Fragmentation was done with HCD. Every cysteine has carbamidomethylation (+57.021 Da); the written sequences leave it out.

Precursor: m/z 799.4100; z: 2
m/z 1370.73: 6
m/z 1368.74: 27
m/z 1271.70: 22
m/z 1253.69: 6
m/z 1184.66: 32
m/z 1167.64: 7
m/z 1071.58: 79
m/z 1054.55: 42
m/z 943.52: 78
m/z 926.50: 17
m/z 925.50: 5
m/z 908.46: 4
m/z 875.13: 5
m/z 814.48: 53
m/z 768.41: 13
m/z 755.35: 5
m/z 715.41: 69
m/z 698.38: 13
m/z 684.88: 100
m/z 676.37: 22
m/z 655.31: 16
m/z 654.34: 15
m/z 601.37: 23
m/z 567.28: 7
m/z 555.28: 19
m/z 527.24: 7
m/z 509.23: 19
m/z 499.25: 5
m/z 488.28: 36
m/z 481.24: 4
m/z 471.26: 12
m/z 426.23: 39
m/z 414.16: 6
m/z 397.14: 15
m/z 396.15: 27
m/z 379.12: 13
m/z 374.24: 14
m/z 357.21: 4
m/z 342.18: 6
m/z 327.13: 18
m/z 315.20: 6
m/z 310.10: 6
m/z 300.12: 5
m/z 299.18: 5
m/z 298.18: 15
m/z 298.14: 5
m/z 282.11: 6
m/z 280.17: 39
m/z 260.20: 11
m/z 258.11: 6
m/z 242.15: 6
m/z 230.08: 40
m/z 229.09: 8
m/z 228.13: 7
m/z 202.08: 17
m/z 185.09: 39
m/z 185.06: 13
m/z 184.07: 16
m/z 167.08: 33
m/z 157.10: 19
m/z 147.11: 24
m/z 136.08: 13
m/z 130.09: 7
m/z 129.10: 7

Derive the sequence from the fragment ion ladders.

Since the precursor at m/z 799.4100 has charge 2+, its neutral mass is 1596.805 Da.

y ions: C-terminus first, starting mass water plus a proton (19.018):
y1 147.11: +128.09 = K
y2 260.20: +113.09 = L/I
y3 374.24: +114.04 = N
y4 488.28: +114.04 = N
y5 601.37: +113.09 = L/I
y6 715.41: +114.04 = N
y7 814.48: +99.07 = V
y8 943.52: +129.04 = E
y9 1071.58: +128.06 = Q
y10 1184.66: +113.08 = L/I
y11 1271.70: +87.04 = S
y12 1368.74: +97.04 = P
Going from the last y ion to the whole peptide (MH+): 229.07 = a mass that would fit D + N

Take a proton (1.007) as the start and read the b series from the N-terminus:
b2 230.08: +229.07 = a mass that would fit D + N
b3 327.13: +97.05 = P
b4 414.16: +87.03 = S
b5 527.24: +113.08 = L/I
b6 655.31: +128.07 = Q

These steps get as far as [229.07 Da]PSLQEVNLNNLK, leaving the gaps open. L stands for leucine or isoleucine, which have the same mass.

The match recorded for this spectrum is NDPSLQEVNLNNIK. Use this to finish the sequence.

229.07: ND, 229.070 by calculation
The peptide's calculated mass is 1596.811 Da.

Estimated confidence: 0.99
Matched peaks: 129.10 -> y1-H2O; 130.09 -> y1-NH3; 147.11 -> y1; 157.10 -> int(PS-CO); 167.08 -> int(PS-H2O); 185.09 -> int(PS); 202.08 -> a2; 228.13 -> int(NL); 229.09 -> int(NN); 230.08 -> b2; 242.15 -> int(LQ); 258.11 -> int(QE); 260.20 -> y2; 280.17 -> int(PSL-H2O); 282.11 -> int(DPS-H2O); 298.18 -> int(PSL); 300.12 -> int(DPS); 310.10 -> b3-NH3; 327.13 -> b3; 342.18 -> int(NLN); 357.21 -> y3-NH3; 374.24 -> y3; 396.15 -> b4-H2O; 397.14 -> b4-NH3; 414.16 -> b4; 426.23 -> int(PSLQ); 471.26 -> y4-NH3; 488.28 -> y4; 499.25 -> a5; 509.23 -> b5-H2O; 527.24 -> b5; 555.28 -> int(PSLQE); 601.37 -> y5; 654.34 -> int(PSLQEV); 655.31 -> b6; 676.37 -> y12-NH3++; 684.88 -> y12++; 698.38 -> y6-NH3; 715.41 -> y6; 814.48 -> y7; 925.50 -> y8-H2O; 926.50 -> y8-NH3; 943.52 -> y8; 1054.55 -> y9-NH3; 1071.58 -> y9; 1167.64 -> y10-NH3; 1184.66 -> y10; 1253.69 -> y11-H2O; 1271.70 -> y11; 1368.74 -> y12